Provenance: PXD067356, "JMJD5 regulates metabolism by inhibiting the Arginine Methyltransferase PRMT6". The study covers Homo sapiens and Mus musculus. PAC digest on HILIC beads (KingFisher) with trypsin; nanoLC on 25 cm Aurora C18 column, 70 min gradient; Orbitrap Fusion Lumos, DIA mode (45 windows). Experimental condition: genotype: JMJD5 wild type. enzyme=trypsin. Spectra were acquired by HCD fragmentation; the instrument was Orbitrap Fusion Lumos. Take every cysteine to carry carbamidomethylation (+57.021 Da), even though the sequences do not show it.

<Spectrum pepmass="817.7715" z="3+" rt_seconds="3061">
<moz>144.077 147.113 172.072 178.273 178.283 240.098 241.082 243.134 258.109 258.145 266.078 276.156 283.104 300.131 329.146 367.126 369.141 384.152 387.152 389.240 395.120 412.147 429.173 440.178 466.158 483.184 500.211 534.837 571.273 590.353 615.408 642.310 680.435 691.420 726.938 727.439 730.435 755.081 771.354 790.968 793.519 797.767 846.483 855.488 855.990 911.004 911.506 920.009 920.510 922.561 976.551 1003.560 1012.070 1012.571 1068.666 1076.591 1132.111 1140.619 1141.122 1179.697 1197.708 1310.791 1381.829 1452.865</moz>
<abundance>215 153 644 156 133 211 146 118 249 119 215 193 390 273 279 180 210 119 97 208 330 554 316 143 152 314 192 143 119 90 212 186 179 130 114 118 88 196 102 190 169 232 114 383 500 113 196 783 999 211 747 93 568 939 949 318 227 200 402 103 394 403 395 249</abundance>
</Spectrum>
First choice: [Carbamyl]-QQEALEEQAALEPKLDLLLEK - leaning
Neutral mass: 2450.293 Da
Annotated peaks:
mz,ion
144.077,a(1)
147.113,y(1)
172.072,b(1)
240.098,QE-H2O internal
243.134,LE internal
258.109,QE internal
258.145,y(2)-H2O
276.156,y(2)
283.104,b(2)-NH3
300.131,b(2)
329.146,QEA internal
369.141,EEQ-H2O internal
387.152,EEQ internal
389.240,y(3)
412.147,b(3)-NH3
429.173,b(3)
483.184,b(4)-NH3
500.211,b(4)
534.837,y(9)²⁺
590.353,y(10)-H2O²⁺
615.408,y(5)
680.435,PKLDLL internal
691.420,y(12)²⁺
726.938,y(13)²⁺
727.439,y(13)²⁺ M+1
730.435,y(6)
790.968,y(14)²⁺
846.483,y(15)-H2O²⁺
855.488,y(15)²⁺
855.990,y(15)²⁺ M+1
911.004,y(16)-H2O²⁺
911.506,y(16)-H2O²⁺ M+1
920.009,y(16)²⁺
920.510,y(16)²⁺ M+1
976.551,y(17)²⁺
1003.560,y(18)-NH3²⁺
1012.070,y(18)²⁺
1012.571,y(18)²⁺ M+1
1068.666,y(9)
1076.591,y(19)²⁺
1132.111,y(20)-NH3²⁺
1140.619,y(20)²⁺
1141.122,y(20)²⁺ M+1
1179.697,y(10)-H2O
1197.708,y(10)
1310.791,y(11)
1381.829,y(12)
1452.865,y(13)